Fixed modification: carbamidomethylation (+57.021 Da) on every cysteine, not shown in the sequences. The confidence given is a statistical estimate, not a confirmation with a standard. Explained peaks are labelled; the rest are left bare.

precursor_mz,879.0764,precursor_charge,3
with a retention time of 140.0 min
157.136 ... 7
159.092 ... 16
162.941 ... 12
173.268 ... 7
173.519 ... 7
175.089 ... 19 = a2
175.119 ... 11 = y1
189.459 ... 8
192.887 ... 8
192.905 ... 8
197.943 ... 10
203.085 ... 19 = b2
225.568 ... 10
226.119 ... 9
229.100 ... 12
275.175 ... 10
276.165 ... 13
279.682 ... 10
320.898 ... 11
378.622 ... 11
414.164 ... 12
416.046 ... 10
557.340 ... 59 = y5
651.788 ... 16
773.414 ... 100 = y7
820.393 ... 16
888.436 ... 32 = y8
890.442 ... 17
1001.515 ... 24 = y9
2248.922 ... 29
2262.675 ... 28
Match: AMADSFLEHMCLLDIDSEPTIAR (strong, 90%)
Modified residues: only the fixed ones; Monoisotopic mass: 2634.2128 Da; Error: -2.1 ppm; Intensity explained: 47%; Backbone bonds with an ion: 6 of 22; Measured neutral mass: 2634.207 Da

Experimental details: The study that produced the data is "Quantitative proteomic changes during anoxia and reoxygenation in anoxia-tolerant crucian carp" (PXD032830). Sample details: organism: Carassius carassius. Proteins were digested with trypsin. What were the spectra measured on? Q Exactive.